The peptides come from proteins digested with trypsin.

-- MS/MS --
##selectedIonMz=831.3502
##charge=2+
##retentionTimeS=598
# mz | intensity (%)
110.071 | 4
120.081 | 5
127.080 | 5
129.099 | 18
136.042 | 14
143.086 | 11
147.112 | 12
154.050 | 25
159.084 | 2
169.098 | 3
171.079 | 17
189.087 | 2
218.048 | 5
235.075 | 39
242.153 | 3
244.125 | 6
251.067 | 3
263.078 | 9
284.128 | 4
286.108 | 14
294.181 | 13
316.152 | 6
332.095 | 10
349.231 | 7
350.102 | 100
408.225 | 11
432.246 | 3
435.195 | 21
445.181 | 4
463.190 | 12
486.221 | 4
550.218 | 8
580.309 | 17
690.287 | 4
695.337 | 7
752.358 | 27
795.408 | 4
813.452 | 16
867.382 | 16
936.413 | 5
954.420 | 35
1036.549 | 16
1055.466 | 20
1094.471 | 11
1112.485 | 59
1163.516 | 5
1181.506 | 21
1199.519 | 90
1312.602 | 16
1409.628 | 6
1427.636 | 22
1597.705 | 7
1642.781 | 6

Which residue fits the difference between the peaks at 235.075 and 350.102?
The difference is 115.027, which corresponds to aspartate (D), residue mass 115.027.

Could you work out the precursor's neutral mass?
Evaluating 2 × (m/z − 1.00728) gives 1660.686 Da.

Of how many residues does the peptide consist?
16 residues.

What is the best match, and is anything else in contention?
SM(+15.99)DLSGTSDGN(+0.98)TANFK
Posterior probability: 99%

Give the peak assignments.
F immonium 120.08
y1 147.11
internal TS 189.09
b2 235.08
y2 294.18
internal DLS 316.15
b3-H2O 332.10
b3 350.10
y3 408.23
a4 435.20
b4 463.19
b5-CH4SO 486.22
b5 550.22
y5 580.31
y6 695.34
y7 752.36
y8 867.38
y9-H2O 936.41
y9 954.42
y10 1055.47
y11-H2O 1094.47
y11 1112.49
y12-H2O 1181.51
y12 1199.52
y13 1312.60
y14-H2O 1409.63
y14 1427.64

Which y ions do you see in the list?
y1, y2, y3, y5, y6, y7, y8, y9, y10, y11, y12, y13 and y14.

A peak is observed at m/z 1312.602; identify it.
m/z 1312.602: y13, the last 13 residues (LSGTSDGNTANFK), charge 1+.

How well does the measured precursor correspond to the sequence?
We calculate m/z 831.3516, so the error is -1.7 ppm.